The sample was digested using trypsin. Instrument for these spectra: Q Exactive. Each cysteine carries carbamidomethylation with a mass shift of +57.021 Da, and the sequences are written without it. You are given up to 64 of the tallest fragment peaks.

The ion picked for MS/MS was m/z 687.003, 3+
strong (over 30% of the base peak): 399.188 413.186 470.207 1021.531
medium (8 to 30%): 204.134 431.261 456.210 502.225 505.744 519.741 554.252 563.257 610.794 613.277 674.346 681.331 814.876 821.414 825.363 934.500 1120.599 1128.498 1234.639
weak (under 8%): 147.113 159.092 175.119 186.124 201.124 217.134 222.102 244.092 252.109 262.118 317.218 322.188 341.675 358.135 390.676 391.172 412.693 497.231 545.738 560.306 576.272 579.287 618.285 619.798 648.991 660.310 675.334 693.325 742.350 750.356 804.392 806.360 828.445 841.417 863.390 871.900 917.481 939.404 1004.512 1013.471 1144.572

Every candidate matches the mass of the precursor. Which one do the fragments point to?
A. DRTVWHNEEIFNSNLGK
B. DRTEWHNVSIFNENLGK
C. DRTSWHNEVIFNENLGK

Answer: B
b and y ion matches: 8 for A, 22 for B and 14 for C.

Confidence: secure, 99%
Assignments:
470.21 → b7++
1021.53 → y9
413.19 → b6++
821.41 → y7
554.25 → b9-H2O++
519.74 → b8++
563.26 → b9++
204.13 → y2
825.36 → b6
502.23 → b4
934.50 → y8
1120.60 → y10
610.79 → b10-H2O++
674.35 → y6
681.33 → p-NH3+++
1234.64 → y11
431.26 → y4
814.88 → b13++
186.12 → y2-H2O
871.90 → b14++
750.36 → b12++
317.22 → y3
147.11 → y1
560.31 → y5
619.80 → b10++
201.12 → int SI
1004.51 → y9-NH3
804.39 → y7-NH3
939.40 → b7
252.11 → int HN
244.09 → int NE
863.39 → b14-NH3++
917.48 → y8-NH3
358.14 → int NEN
159.09 → imm. W
262.12 → int FN
806.36 → b13-NH3++